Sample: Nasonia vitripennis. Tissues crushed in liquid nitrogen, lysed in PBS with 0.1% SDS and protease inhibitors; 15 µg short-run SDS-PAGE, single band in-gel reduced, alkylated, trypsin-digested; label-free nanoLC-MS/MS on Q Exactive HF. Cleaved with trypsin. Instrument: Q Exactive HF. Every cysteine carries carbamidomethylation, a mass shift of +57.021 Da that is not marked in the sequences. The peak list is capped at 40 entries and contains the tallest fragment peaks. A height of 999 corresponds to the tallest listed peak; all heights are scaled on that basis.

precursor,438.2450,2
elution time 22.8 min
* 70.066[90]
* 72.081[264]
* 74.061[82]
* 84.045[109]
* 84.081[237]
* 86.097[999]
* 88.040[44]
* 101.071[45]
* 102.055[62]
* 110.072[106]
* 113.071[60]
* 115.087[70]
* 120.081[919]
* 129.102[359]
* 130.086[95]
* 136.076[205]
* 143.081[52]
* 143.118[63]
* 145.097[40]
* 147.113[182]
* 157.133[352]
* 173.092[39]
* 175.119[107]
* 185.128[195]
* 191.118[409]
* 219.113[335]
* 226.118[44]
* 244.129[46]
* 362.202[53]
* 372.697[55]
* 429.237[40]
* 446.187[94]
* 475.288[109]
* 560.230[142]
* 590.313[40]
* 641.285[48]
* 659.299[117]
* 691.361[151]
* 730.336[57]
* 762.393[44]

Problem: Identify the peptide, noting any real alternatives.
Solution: {"LATDLNTK": "99%"}

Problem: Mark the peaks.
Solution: 74.061 -> imm(T), 84.081 -> imm(K-NH3), 86.097 -> imm(L/I), 88.040 -> imm(D), 129.102 -> y1-H2O, 130.086 -> y1-NH3, 147.113 -> y1, 157.133 -> a2, 185.128 -> b2, 362.202 -> y3, 372.697 -> y7-H2O²⁺, 429.237 -> parent-H2O²⁺, 475.288 -> y4, 590.313 -> y5, 691.361 -> y6, 762.393 -> y7

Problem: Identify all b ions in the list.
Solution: b2.